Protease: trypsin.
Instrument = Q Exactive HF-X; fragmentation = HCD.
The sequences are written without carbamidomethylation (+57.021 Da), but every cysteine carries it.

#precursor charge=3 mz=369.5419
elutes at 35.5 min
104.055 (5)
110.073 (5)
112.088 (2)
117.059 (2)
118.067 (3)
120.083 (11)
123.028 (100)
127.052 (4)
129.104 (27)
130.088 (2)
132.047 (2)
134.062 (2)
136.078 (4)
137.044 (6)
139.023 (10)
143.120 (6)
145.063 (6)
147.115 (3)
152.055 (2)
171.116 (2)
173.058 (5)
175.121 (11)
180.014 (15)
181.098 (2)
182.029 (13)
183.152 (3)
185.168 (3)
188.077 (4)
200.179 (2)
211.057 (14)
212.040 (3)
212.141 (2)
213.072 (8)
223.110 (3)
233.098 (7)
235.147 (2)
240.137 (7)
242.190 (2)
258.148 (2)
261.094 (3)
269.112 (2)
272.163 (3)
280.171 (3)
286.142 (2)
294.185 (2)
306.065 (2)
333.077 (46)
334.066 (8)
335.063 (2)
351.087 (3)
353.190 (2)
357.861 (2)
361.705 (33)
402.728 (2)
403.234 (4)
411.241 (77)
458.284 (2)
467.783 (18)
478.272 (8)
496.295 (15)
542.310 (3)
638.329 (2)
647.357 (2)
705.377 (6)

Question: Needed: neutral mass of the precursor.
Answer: In daltons, 1105.604, from (m/z − 1.00728) × 3.

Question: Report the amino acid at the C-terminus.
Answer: Arginine, i.e. R.

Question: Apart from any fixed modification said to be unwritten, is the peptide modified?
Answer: Nope.

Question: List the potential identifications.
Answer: DGLVYRVER (confident, 99%)

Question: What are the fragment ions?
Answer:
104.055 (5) [?]
110.073 (5) [?]
112.088 (2) [immonium R-NH3]
117.059 (2) [?]
118.067 (3) [?]
120.083 (11) [?]
123.028 (100) [?]
127.052 (4) [?]
129.104 (27) [?]
130.088 (2) [?]
132.047 (2) [?]
134.062 (2) [?]
136.078 (4) [immonium Y]
137.044 (6) [?]
139.023 (10) [?]
143.120 (6) [?]
145.063 (6) [a2]
147.115 (3) [?]
152.055 (2) [?]
171.116 (2) [?]
173.058 (5) [b2]
175.121 (11) [y1]
180.014 (15) [?]
181.098 (2) [?]
182.029 (13) [?]
183.152 (3) [?]
185.168 (3) [?]
188.077 (4) [?]
200.179 (2) [?]
211.057 (14) [?]
212.040 (3) [?]
212.141 (2) [?]
213.072 (8) [?]
223.110 (3) [?]
233.098 (7) [?]
235.147 (2) [?]
240.137 (7) [?]
242.190 (2) [?]
258.148 (2) [a3]
261.094 (3) [?]
269.112 (2) [?]
272.163 (3) [?]
280.171 (3) [y4 2+]
286.142 (2) [b3]
294.185 (2) [?]
306.065 (2) [?]
333.077 (46) [?]
334.066 (8) [?]
335.063 (2) [?]
351.087 (3) [?]
353.190 (2) [y5-NH3 2+]
357.861 (2) [?]
361.705 (33) [y5 2+]
402.728 (2) [y6-NH3 2+]
403.234 (4) [y3]
411.241 (77) [y6 2+]
458.284 (2) [?]
467.783 (18) [y7 2+]
478.272 (8) [?]
496.295 (15) [y8 2+]
542.310 (3) [y4-NH3]
638.329 (2) [?]
647.357 (2) [?]
705.377 (6) [y5-NH3]

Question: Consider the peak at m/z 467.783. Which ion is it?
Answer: Assignment for m/z 467.783: y7 2+, i.e. the last 7 residues (LVYRVER), charge 2+.